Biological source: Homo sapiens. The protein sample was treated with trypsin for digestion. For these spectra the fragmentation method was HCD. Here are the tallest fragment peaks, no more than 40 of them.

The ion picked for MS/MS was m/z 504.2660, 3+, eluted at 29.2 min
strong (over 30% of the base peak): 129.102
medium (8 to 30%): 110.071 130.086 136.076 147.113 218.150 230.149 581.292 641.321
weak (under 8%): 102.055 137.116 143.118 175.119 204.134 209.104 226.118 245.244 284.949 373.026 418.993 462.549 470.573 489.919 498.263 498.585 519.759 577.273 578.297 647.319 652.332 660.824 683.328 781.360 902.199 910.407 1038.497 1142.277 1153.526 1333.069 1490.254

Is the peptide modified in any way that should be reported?
Modified: yes (deamidation on N4).

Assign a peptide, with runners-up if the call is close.
TKKN(+0.98)KEEAAEYAK
ID confidence: 99%

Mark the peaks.
102.055 immonium E, 129.102 y1-H2O, 130.086 y1-NH3, 136.076 immonium Y, 147.113 y1, 218.150 y2, 230.149 b2, 498.263 precursor-H2O+++, 498.585 precursor-NH3+++, 519.759 y9++, 577.273 y10++, 581.292 y5, 641.321 y11++, 647.319 b11++, 652.332 y6, 781.360 y7, 910.407 y8, 1038.497 y9, 1153.526 y10

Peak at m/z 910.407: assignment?
Identity of m/z 910.407: y8 - the last 8 residues (EEAAEYAK), charge 1+.